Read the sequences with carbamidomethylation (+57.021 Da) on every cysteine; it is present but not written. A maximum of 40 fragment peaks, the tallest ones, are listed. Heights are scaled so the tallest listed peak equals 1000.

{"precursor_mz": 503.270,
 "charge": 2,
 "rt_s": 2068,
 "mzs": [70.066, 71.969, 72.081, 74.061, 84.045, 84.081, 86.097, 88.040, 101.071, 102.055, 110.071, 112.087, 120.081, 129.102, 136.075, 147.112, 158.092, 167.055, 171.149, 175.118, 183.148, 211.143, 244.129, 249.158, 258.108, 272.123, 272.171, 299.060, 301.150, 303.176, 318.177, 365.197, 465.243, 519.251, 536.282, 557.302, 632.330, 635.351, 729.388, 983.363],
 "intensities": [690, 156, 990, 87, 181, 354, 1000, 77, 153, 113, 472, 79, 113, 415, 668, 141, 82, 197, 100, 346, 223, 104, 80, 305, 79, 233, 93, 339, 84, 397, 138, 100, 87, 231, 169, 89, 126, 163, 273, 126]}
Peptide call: GDVVVAFNGK (prob. 99%)
Mods: none
Calculated monoisotopic mass: 1004.5291 Da
Share of listed intensity explained: 33%
Protein match: Putative periplasmic serine endoprotease DegP-like (htrA, A0A0K2GGK4)
Residues: 334-343
Taxon: Nitrospira moscoviensis
Order taken from the database: G1-V3, N8-G9
Identified fragments:
V immonium: 72.081
K-NH3 immonium: 84.081
D immonium: 88.040
F immonium: 120.081
y1-H2O: 129.102
y1: 147.112
a3: 244.129
b3: 272.123
y3-NH3: 301.150
y3: 318.177
y4: 465.243
y5-NH3: 519.251
y5: 536.282
y6: 635.351

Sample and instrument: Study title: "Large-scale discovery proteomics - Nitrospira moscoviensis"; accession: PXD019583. The sample material stems from Nitrospira moscoviensis. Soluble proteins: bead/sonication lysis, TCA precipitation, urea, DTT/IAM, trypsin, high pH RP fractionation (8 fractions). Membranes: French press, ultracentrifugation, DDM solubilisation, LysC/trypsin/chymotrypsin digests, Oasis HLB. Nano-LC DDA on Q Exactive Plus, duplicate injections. Sample conditions: run type: fraction series; strain: M-1; genome: NZ_CP011801.1; material: cells; medium: NOB mineral salts medium with nitrite; setting: membrane bioreactor, steady state; extract: soluble protein fraction, high pH reversed-phase fractionated; fraction: high pH fraction 3. Protein digestion was performed with trypsin.